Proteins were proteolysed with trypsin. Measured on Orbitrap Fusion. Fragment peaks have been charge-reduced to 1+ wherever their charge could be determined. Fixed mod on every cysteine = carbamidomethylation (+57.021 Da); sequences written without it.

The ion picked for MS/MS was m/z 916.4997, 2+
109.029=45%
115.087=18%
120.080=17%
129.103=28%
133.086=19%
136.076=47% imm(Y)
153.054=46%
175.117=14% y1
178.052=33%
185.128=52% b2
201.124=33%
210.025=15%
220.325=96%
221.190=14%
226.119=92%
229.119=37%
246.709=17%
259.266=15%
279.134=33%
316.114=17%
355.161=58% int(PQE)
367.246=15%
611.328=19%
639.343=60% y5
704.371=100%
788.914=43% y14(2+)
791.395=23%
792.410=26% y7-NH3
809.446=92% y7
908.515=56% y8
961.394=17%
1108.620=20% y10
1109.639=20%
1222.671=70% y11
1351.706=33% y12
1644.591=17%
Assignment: LAAPQENSLVAVYSITR, near certain
PTMs: none; Monoisotopic mass: 1830.9840 Da; Bonds covered: 9 of 16; Measured neutral mass: 1830.985 Da; Order taken from the database: L1-A2, P4-Q5, S8-L9, A11-V12, Y13-T16